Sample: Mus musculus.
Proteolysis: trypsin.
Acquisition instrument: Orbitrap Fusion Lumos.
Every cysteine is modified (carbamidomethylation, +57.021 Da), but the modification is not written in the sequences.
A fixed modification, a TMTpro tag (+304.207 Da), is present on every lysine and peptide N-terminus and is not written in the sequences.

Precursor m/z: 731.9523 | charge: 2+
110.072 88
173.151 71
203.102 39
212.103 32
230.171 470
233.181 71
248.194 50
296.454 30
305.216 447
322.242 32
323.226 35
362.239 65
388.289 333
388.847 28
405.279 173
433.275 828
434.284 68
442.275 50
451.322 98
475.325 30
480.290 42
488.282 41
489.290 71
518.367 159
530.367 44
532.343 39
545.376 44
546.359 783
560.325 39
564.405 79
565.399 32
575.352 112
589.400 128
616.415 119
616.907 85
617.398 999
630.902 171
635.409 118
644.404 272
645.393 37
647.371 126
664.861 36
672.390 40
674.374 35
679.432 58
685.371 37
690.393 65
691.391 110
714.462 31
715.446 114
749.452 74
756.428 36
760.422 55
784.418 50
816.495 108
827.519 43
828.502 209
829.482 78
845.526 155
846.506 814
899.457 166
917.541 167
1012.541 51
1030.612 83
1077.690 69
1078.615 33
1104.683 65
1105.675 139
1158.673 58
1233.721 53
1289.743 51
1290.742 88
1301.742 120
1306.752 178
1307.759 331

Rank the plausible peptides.
QLAPNKPS - secure, 99%

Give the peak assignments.
y2+ 203.102, PN internal 212.103, whole tag 305.216, a1+ 405.279, b1+ 433.275, a2+ 518.367, KP internal 530.367, b2+ 546.359, a3+ 589.400, b3+ 617.398, b6++ 630.902, y3+ 635.409, PNK internal 644.404, b7++ 679.432, APNK internal 715.446, y4+ 749.452, b5+ 828.502, y5-NH3+ 829.482, y5+ 846.506, y6+ 917.541
Apparently also in the isolation window: GLGDHDLK (2+), giving y1+ 451.322, b2+ 475.325, b3+ 532.343, y2+ 564.405, b4+ 647.371, y4+ 816.495, b6+ 899.457, b7+ 1012.541